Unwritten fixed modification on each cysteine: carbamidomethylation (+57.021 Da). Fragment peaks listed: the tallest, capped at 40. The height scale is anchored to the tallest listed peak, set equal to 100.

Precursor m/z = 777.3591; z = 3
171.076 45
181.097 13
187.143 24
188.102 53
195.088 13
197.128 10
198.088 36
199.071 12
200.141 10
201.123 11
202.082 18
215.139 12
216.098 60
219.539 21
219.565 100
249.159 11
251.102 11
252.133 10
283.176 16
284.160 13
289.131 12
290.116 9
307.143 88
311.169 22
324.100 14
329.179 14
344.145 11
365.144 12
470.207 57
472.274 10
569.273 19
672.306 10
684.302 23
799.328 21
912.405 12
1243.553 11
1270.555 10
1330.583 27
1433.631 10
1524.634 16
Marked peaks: 307.143 (y2 +CK), 470.207 (y3 +Y), 569.273 (y4 +V), 684.302 (y5 +D), 799.328 (y6 +D), 912.405 (y7 +L), 1243.553 (y10 +TTE), 1330.583 (y11 +S), 216.098 (b2 +NT), 329.179 (b3 +L), 289.131 (y2-H2O), 290.116 (y2-NH3), 198.088 (b2-H2O), 199.071 (b2-NH3), 311.169 (b3-H2O), 188.102 (a2), 187.143 (internal TL-CO), 195.088 (internal GH), 197.128 (internal TL-H2O), 202.082 (internal SN), 215.139 (internal TL), 251.102 (internal YS), 324.100 (internal YC), 344.145 (internal LDD), 365.144 (internal YSN)
ID: NTLYSNIGHSTTELDDVYCK
How sure: near certain
Modified residues: only the fixed ones | Precursor error: +1.0 ppm | Explained intensity: 66% | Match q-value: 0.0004 | Protein: Serine/threonine protein kinase VPS15, putative (PF3D7_0823000, Q8IB64) | Order not shown by the fragments: N1-T2, Y4-H9, T11-E13, C19-K20

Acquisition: The analysed material came from Plasmodium falciparum 3D7. Recorded for this sample: treatment: Myc-Trap immunoprecipitation; extract: anti-Myc immunoprecipitate eluate. Digestion protease: trypsin. The instrument was Q Exactive HF, and the fragmentation method was HCD.